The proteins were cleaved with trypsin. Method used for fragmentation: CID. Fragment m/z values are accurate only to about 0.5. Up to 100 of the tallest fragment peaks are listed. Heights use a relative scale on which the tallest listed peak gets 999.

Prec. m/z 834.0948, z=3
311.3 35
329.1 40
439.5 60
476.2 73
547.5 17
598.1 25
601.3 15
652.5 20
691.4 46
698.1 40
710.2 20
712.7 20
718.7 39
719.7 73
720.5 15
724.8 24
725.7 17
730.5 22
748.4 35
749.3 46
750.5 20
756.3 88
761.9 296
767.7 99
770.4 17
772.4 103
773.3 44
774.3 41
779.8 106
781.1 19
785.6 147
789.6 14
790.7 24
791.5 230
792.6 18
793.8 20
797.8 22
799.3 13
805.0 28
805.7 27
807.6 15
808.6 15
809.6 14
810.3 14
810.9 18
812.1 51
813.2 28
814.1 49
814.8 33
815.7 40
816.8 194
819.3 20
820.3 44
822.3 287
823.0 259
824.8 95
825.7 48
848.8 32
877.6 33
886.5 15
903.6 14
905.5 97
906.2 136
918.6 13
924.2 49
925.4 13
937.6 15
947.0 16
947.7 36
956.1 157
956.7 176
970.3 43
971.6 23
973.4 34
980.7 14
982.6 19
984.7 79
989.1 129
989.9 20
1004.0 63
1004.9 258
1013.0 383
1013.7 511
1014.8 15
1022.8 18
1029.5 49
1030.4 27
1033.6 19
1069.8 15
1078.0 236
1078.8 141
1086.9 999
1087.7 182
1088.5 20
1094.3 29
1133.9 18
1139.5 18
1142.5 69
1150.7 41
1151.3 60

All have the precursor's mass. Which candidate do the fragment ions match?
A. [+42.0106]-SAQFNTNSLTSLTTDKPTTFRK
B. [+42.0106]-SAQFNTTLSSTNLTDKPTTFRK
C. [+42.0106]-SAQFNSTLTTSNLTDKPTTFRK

A, which is [+42.0106]-SAQFNTNSLTSLTTDKPTTFRK. Matching the b and y ions to the spectrum gives 20 for A, 15 for B and 13 for C.

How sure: 0.99
Assigned peaks: y(5) (652.5), y(7) (877.6), y(13) 2+ (748.4), y(14) 2+ (805.0), y(16) 2+ (905.5), y(17) 2+ (956.1), y(18) 2+ (1013.0), y(19) 2+ (1086.9), y(20) 2+ (1150.7), y(20) 3+ (767.7), y(21) 3+ (791.5), b(3) (329.1), b(4) (476.2), b(6) (691.4), b(10)-H2O (1088.5)